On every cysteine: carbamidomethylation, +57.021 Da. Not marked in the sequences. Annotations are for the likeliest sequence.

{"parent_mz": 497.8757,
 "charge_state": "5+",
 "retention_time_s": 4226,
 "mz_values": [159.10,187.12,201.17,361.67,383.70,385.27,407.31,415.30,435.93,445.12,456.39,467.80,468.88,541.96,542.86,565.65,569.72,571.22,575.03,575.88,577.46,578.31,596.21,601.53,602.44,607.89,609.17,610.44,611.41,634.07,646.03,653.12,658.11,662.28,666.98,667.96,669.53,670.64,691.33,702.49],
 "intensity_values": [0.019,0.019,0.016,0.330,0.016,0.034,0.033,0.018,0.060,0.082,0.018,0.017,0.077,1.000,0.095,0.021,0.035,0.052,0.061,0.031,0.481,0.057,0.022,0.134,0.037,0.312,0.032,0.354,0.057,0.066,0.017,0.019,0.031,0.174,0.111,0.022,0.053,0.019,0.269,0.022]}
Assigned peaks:
435.93 y7++
541.96 y9++
575.03 b10++
577.46 y10++
601.53 b11-H2O++
607.89 y16+++
610.44 y5+ or b11++
634.07 y11++
662.28 y17+++
666.98 b12++
669.53 y12++
691.33 y18+++
702.49 b13++
Suggested sequence: SVDLSYNKLQALAPDLFHGLRK
Posterior probability: 0.99
Mass error: -2.7 ppm; Share of listed intensity explained: 72%; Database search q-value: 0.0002; Measured neutral mass: 2484.342 Da

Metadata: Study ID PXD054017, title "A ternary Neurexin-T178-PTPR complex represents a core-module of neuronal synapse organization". The study covers Mus musculus and Rattus norvegicus. Experimental condition: material: brain membrane fraction; treatment: affinity purification with anti-NRX1-3; method: Orbitrap Elite, CID top10. The proteins had been digested by trypsin. Spectra were acquired by CID fragmentation. Expect fragment mass errors of up to 0.5 m/z.